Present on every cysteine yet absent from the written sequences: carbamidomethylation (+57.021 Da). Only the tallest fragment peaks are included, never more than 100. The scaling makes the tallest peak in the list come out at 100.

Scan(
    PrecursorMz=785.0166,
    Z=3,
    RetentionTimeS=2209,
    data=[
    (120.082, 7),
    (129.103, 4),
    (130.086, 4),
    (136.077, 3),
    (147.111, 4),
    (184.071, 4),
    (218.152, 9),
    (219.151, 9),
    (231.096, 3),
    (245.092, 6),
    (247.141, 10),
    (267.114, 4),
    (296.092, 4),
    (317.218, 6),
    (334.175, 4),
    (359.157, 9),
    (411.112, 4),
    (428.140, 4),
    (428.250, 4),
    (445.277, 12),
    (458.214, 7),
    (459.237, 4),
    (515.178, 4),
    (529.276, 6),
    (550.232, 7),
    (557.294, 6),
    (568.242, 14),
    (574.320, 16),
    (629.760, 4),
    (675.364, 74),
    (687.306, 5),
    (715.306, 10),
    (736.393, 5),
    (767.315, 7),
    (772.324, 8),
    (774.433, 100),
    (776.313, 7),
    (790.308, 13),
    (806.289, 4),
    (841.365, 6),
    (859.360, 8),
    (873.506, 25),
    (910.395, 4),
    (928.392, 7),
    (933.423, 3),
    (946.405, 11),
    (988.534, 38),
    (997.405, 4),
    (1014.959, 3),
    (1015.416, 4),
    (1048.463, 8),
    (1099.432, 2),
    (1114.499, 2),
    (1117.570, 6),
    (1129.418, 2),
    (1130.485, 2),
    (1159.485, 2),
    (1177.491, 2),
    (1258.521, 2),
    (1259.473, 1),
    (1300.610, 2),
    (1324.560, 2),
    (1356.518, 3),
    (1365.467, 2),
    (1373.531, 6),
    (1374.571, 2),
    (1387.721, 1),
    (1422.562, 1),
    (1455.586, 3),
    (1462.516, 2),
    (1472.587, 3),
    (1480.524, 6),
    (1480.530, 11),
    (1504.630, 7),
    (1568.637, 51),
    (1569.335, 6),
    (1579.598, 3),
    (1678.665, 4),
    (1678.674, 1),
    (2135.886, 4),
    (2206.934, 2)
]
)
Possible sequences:
1. VFSSM[Dioxidation]FGSSCNEDVVTEQVAK: 0.85
2. none of these: 0.15
Formula: C98H153N25O38S2
Calculated mass: 2352.0250 Da
Intensity explained: 55%
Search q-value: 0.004
Precursor neutral mass: 2352.028 Da
Ion assignments: F immonium (120.082) | y(1)-H2O+ (129.103) | y(1)-NH3+ (130.086) | y(1)+ (147.111) | y(2)+ (218.152) | a(2)+ (219.151) | internal-TE (231.096) | b(2)+ (247.141) | y(3)+ (317.218) | b(3)+ (334.175) | internal-TEQ (359.157) | y(4)-NH3+ (428.250) | y(4)+ (445.277) | y(5)-NH3+ (557.294) | y(5)+ (574.320) | y(6)+ (675.364) | y(7)+ (774.433) | y(8)+ (873.506) | y(9)+ (988.534) | y(10)+ (1117.570) | b(13)-H2O+ (1462.516) | b(13)+ (1480.530) | b(14)+ (1579.598) | b(15)+ (1678.674) | b(19)+ (2135.886) | b(20)+ (2206.934)

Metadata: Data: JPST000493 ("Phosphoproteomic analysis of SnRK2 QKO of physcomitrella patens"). The sample: organism: Physcomitrella patens. The protease here was trypsin. Spectra from TripleTOF 5600.